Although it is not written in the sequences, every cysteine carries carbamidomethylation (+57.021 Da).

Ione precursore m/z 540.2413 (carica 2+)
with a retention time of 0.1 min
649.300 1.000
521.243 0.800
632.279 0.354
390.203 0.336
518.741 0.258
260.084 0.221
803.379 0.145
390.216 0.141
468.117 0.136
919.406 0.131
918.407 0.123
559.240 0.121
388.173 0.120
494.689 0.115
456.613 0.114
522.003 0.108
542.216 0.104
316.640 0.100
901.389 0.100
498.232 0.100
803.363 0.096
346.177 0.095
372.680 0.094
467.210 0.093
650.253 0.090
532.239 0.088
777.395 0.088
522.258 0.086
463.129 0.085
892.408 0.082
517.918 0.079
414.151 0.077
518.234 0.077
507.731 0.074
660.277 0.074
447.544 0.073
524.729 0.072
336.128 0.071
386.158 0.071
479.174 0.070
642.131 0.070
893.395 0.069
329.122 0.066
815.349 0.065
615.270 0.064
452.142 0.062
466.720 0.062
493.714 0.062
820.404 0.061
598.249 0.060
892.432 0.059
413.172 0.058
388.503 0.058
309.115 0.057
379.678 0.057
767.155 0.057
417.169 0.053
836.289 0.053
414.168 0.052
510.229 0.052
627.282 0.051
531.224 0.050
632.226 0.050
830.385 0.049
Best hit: SGDK[+43.0058]QMSQR (fairly high, 85%)
Calculated monoisotopic mass: 1078.4826 Da
Bonds covered: 4 of 8
Fragment assignments:
649.30 → y5+
521.24 → y4+
632.28 → y5-NH3+
390.20 → y3+
260.08 → b3+
803.38 → y6-NH3+
919.41 → y7-NH3+ isotope
918.41 → y7-NH3+
559.24 → b5+
542.22 → b5-NH3+
316.64 → y5-NH3++
414.15 → b4-NH3+
518.23 → int. K[+43.0058]QMS
820.40 → y6+
413.17 → b4-H2O+

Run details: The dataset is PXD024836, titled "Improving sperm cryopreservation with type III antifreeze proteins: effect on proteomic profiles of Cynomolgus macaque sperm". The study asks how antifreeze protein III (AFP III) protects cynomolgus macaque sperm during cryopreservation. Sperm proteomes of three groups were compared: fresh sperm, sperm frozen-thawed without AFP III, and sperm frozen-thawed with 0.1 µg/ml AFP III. Recorded for this sample: organism: Macaca fascicularis; material: sperm. Peptides were produced with trypsin as the protease. Measured on timsTOF Pro.